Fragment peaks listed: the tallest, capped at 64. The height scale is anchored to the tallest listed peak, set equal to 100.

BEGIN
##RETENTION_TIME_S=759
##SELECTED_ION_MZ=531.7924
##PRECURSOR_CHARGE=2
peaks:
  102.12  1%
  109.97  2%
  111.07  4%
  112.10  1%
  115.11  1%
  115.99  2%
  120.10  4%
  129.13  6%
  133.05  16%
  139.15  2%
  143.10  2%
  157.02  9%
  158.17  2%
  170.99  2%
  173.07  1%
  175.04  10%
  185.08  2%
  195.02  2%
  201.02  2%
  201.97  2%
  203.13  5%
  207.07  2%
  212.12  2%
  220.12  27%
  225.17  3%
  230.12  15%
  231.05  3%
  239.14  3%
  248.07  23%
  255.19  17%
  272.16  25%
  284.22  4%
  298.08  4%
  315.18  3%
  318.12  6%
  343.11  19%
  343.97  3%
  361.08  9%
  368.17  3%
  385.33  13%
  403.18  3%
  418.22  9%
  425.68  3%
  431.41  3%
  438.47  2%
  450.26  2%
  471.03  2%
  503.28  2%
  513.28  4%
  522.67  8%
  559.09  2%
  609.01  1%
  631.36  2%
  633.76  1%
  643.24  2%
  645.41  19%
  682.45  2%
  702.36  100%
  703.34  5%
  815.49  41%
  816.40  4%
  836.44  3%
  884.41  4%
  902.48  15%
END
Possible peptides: {"C(cam)SLGIFLPR": "secure, 99%"}
PTMs: carbamidomethylation on C1; Calculated monoisotopic mass: 1061.5692 Da; Share of listed intensity explained: 80%; Cleavages seen: 7 of 8; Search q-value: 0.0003; Precursor neutral mass: 1061.570 Da
Marked peaks:
ion	m/z
imm(F)	120.10
a(1)	133.05
y(1)-H2O	157.02
y(1)	175.04
a(2)	220.12
b(2)-H2O	230.12
b(2)	248.07
y(2)-NH3	255.19
y(2)	272.16
b(3)-H2O	343.11
b(3)	361.08
y(3)-NH3	368.17
y(3)	385.33
b(4)	418.22
a(5)	503.28
b(5)-H2O	513.28
prec-H2O++	522.67
y(5)	645.41
y(6)	702.36
y(6) M+1	703.34
y(7)	815.49
y(7) M+1	816.40
y(8)-H2O	884.41
y(8)	902.48

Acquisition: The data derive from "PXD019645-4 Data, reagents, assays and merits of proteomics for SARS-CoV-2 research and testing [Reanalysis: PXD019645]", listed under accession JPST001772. The protease used was trypsin. Mass spectrometer used: Orbitrap Fusion Lumos. MS2 resolution: low (0.5 m/z tolerance).